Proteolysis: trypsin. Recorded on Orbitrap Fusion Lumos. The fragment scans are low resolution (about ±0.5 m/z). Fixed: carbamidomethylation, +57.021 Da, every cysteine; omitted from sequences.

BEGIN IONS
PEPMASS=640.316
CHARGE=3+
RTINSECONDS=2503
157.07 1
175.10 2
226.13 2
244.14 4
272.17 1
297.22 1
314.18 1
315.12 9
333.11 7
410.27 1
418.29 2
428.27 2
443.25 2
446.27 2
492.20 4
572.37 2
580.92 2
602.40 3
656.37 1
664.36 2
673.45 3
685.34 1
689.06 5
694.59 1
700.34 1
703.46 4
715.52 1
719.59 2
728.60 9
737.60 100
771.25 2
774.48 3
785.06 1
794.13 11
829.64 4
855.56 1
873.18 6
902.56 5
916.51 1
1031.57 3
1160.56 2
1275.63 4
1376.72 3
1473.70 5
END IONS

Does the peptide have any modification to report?
No.

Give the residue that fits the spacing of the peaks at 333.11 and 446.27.
It works out to 113.16, which fits leucine or isoleucine (L/I) (residue mass 113.08).

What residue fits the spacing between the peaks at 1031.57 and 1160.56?
Difference 128.99, in line with glutamate (E) (residue mass 129.04).

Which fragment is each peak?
{"y5": 602.40, "y6": 703.46, "y7": 774.48, "y8": 902.56, "y9": 1031.57, "y10": 1160.56, "y11": 1275.63, "y12": 1376.72, "y12^2": 689.06, "y13": 1473.70, "y13^2": 737.60, "y13^3": 492.20, "y14^2": 794.13, "y15^2": 829.64, "y16^2": 873.18, "b2": 175.10, "b4": 333.11, "b5": 446.27, "y13-H2O^2": 728.60, "b3-H2O": 244.14, "b4-H2O": 315.12, "a5": 418.29}

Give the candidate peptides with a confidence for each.
#1 SSSAIPTDEEQATGLERK (99%)

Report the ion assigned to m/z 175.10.
The m/z 175.10 peak is b2, meaning the first 2 residues (SS), charge 1+.

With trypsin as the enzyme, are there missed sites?
1: after R17.